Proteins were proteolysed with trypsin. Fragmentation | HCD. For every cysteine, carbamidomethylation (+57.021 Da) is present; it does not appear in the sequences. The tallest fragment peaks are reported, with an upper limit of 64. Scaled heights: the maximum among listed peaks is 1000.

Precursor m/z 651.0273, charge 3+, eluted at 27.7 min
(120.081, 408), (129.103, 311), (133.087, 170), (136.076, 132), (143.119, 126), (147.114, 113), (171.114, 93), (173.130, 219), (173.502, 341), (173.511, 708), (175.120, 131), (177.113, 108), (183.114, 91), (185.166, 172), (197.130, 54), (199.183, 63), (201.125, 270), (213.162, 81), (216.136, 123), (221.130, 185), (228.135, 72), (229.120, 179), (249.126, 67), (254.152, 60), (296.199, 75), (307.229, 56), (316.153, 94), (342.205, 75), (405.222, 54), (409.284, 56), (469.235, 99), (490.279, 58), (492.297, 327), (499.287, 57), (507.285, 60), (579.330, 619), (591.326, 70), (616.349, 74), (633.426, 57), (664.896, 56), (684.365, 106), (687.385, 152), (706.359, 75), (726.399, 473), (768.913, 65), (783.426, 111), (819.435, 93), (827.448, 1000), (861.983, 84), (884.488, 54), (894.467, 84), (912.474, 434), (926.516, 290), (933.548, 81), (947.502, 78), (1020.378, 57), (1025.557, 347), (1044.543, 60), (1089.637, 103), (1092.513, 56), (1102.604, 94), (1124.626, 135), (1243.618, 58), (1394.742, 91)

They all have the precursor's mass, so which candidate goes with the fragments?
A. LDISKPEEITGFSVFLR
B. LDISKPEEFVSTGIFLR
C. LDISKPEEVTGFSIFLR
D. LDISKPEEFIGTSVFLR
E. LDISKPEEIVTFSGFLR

Choice E (LDISKPEEIVTFSGFLR). Counting the matched b and y ions gives 9 for A, 7 for B, 7 for C, 7 for D and 14 for E.

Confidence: near certain
Explained peaks:
* 175.120 = y1 +R
* 492.297 = y4 +GFL
* 579.330 = y5 +S
* 726.399 = y6 +F
* 827.448 = y7 +T
* 926.516 = y8 +V
* 1394.742 = y12
* 861.983 = y15++ +ISK
* 229.120 = b2 +LD
* 342.205 = b3 +I
* 783.426 = b7
* 912.474 = b8 +E
* 1025.557 = b9 +I
* 1124.626 = b10 +V
* 405.222 = y7-H2O++
* 894.467 = b8-H2O
* 201.125 = a2
* 185.166 = IV-CO internal
* 213.162 = IV internal
* 216.136 = SK internal
* 221.130 = TF-CO internal
* 249.126 = TF internal
* 316.153 = DIS internal
* 469.235 = PEEI internal
* 120.081 = imm F